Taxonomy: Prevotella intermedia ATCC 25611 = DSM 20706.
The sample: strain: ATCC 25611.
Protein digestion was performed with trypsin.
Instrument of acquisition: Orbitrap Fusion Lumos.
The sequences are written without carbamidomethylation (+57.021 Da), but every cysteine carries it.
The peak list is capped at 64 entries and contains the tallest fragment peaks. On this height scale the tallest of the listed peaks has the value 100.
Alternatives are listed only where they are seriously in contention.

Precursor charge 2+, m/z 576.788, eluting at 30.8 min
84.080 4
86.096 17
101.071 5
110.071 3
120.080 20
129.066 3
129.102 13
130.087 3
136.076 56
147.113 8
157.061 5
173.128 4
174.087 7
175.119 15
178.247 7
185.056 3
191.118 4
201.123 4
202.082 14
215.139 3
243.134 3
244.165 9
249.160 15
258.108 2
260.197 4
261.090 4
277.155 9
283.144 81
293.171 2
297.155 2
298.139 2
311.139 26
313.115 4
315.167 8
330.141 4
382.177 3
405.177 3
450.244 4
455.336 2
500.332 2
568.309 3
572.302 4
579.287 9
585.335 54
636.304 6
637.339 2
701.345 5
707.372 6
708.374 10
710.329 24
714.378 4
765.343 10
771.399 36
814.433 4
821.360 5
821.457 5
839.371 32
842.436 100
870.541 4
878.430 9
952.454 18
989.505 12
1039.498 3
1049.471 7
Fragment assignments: 175.119 [y1], 585.335 [y5], 293.171 [y5^2], 714.378 [y6], 771.399 [y7], 842.436 [y8], 989.505 [y9], 311.139 [b2], 382.177 [b3], 568.309 [y5-NH3], 283.144 [a2], 101.071 [internal AG-CO], 129.066 [internal AG], 258.108 [internal AGE], 405.177 [internal FAGE], 86.096 [Imm-L/I], 120.080 [Imm-F], 136.076 [Imm-Y]
Hits:
1. YFAGEPLAER	99%
Mods: none
Calculated mass: 1151.5611 Da
Intensity explained: 58%
Bond coverage: 6 of 9
Neutral mass: 1151.561 Da
Stretches of unproven order: P6-E9